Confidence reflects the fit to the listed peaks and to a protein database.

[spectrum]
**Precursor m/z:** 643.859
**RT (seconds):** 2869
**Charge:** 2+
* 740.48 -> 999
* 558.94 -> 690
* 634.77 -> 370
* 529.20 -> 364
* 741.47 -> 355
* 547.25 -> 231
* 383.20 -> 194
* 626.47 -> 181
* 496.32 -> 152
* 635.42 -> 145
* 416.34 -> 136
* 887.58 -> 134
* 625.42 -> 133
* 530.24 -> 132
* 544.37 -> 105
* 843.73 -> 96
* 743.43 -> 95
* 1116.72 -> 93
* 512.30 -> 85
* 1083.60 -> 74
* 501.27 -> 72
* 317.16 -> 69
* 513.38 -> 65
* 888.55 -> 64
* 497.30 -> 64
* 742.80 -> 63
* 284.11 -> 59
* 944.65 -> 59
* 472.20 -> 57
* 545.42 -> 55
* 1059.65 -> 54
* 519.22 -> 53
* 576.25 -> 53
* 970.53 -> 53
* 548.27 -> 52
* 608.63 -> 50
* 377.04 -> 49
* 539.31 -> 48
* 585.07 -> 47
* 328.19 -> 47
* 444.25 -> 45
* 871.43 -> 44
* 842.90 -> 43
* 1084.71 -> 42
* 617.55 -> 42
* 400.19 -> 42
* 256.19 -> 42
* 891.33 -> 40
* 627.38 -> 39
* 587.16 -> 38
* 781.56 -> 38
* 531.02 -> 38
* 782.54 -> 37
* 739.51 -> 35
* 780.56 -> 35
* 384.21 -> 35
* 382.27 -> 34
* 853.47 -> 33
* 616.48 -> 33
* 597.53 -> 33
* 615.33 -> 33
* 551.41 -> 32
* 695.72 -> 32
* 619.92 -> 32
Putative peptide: GLGN[+0.9840]GFPVGAVIGK (98%)
Modified residues: deamidation on N4
Intensity explained: 72%
Backbone bonds with an ion: 10 of 13
Source protein: Acetylornithine aminotransferase (argD, P36839)
Precursor neutral mass: 1285.703 Da
Identified fragments: 317.16 y3 +IGK | 416.34 y4 +V | 544.37 y6 +GA | 740.48 y8 +PV | 887.58 y9 +F | 444.25 y9++ | 944.65 y10 +G | 1059.65 y11 +N[+0.9840] | 1116.72 y12 +G | 558.94 y12++ | 615.33 y13++ +L | 400.19 b5 | 547.25 b6 +F | 743.43 b8 +PV | 871.43 b10 +GA | 970.53 b11 +V | 1083.60 b12 +I | 625.42 y7-H2O | 382.27 b5-H2O | 383.20 b5-NH3 | 529.20 b6-H2O | 853.47 b10-H2O | 519.22 a6 | 626.47 y7-NH3 or b7-H2O | 634.77 precursor-H2O++ | 384.21 b5-NH3 13C | 548.27 b6 13C | 741.47 y8 13C | 888.55 y9 13C | 1084.71 b12 13C

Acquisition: Organism(s): Bacillus subtilis subsp. subtilis str. 168. Recorded for this sample: strain: 168 trp+; material: cells (intracellular proteins); extract: Lys-C digest; method: LTQ Orbitrap Elite, CID. MS2 fragmentation method: CID. Low-resolution MS/MS; allow 0.5 m/z on fragment masses.